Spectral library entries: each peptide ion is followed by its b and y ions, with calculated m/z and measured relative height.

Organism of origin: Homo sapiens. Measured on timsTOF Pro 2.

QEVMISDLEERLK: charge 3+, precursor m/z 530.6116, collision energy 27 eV
357.177 | 43 = b3+
394.237 | 10 = y6++
416.298 | 24 = y3+
451.751 | 52 = y7++
488.217 | 31 = b4+
495.267 | 99 = y8++
545.341 | 70 = y4+
551.809 | 49 = y9++
617.329 | 100 = y10++
666.863 | 82 = y11++
674.383 | 60 = y5+
731.385 | 97 = y12++
787.467 | 61 = y6+
902.494 | 38 = y7+
989.526 | 30 = y8+
1102.610 | 10 = y9+
1233.651 | 27 = y10+

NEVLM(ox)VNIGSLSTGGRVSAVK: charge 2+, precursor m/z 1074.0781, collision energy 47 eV
343.161 | 80 = b3+
603.281 | 69 = b5+
659.420 | 27 = y6+
702.349 | 86 = b6+
773.463 | 52 = y8+
816.392 | 33 = b7+
929.476 | 83 = b8+
961.543 | 100 = y10+
1073.530 | 33 = b10+
1074.627 | 73 = y11+
1161.659 | 45 = y12+
1218.680 | 75 = y13+
1445.807 | 20 = y15+

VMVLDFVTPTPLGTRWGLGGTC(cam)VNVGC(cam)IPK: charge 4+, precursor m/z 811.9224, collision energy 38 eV
330.185 | 72 = b3+
558.296 | 64 = b5+
574.302 | 54 = y5+
673.370 | 92 = y6+
705.364 | 43 = b6+
787.413 | 56 = y7+
804.432 | 100 = b7+
814.447 | 85 = b15++
886.482 | 49 = y8+
905.480 | 39 = b8+
966.483 | 90 = y18++
992.540 | 83 = b18++
1002.533 | 23 = b9+
1049.561 | 95 = b20++
1071.551 | 83 = y20++
1100.085 | 69 = b21++
1103.581 | 79 = b10+
1170.601 | 98 = y22++
1200.633 | 78 = b11+
1221.125 | 56 = y23++

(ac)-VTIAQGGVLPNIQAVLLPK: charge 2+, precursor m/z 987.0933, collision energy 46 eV
243.134 | 63 = b2+
244.166 | 53 = y2+
356.218 | 62 = b3+
357.250 | 44 = y3+
427.255 | 51 = b4+
470.334 | 51 = y4+
555.314 | 21 = b5+
569.402 | 39 = y5+
612.335 | 4 = b6+
640.439 | 5 = y6+
669.357 | 100 = b7+
768.425 | 64 = b8+
768.498 | 31 = y7+
881.509 | 32 = b9+
1092.678 | 73 = y10+
1205.762 | 53 = y11+
1304.830 | 41 = y12+
1361.851 | 29 = y13+
1418.873 | 39 = y14+
1546.932 | 10 = y15+

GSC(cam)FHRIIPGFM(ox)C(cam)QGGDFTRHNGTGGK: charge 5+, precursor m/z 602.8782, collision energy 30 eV
362.203 | 19 = y4+
373.164 | 21 = b6++
419.225 | 2 = y5+
452.160 | 17 = b4+
486.248 | 30 = b8++
533.268 | 4 = y6+
537.776 | 19 = y10++
563.285 | 32 = b10++
595.289 | 22 = y11++
623.800 | 15 = y12++
636.819 | 75 = b11++
652.311 | 100 = y13++
670.327 | 22 = y7+
710.337 | 49 = b12++
716.340 | 25 = y14++
745.320 | 14 = b6+
790.352 | 24 = b13++
796.355 | 26 = y15++
854.381 | 5 = b14++
858.404 | 15 = b7+
927.476 | 22 = y9+
971.488 | 24 = b8+
1020.444 | 15 = y19++
1068.541 | 10 = b9+
1074.544 | 7 = y10+
1125.562 | 18 = b10+
1189.571 | 17 = y11+
1246.592 | 11 = y12+
1272.631 | 4 = b11+